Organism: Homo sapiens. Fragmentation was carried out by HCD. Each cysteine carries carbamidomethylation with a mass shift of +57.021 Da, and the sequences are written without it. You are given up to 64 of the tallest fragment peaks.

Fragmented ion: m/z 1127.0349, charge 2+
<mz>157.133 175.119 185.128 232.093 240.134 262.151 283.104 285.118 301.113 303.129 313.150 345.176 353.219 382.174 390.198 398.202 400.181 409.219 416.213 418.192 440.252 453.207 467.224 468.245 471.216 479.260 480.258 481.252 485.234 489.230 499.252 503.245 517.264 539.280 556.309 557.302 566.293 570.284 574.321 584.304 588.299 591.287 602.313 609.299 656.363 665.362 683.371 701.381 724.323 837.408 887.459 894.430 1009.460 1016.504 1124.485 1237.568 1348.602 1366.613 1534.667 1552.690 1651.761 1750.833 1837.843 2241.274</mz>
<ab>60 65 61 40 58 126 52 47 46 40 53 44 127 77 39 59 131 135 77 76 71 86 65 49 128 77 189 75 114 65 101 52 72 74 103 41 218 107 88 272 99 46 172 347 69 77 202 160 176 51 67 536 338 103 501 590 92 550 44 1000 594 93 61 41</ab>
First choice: ALSGSSVVWELDDGLDEAFSR
Match probability: 99%
Lower-ranked matches: none close
Modifications: none
Theoretical neutral mass: 2252.0597 Da
Error: -2.0 ppm
Explained intensity: 75%
Bond coverage: 17 of 20
Protein: Low density lipoprotein receptor adapter protein 1 (LDLRAP1, Q5SW96)
Residues: 241-261
Residues the ladder does not order: A1-L2, S3-S5
Annotated peaks: 157.133: a2+, 175.119: y1+, 185.128: b2+, 232.093: internal SGS, 262.151: y2+, 345.176: internal LSGS, 398.202: b5-H2O+, 409.219: y3+, 416.213: b5+, 480.258: y4+, 485.234: b6-H2O+, 503.245: b6+, 574.321: a7+, 584.304: b7-H2O+, 591.287: y5-H2O+, 602.313: b7+, 609.299: y5+, 683.371: b8-H2O+, 701.381: b8+, 724.323: y6+, 837.408: y7+, 887.459: b9+, 894.430: y8+, 1009.460: y9+, 1016.504: b10+, 1124.485: y10+, 1237.568: y11+, 1348.602: y12-H2O+, 1366.613: y12+, 1534.667: y13-H2O+, 1552.690: y13+, 1651.761: y14+, 1750.833: y15+, 1837.843: y16+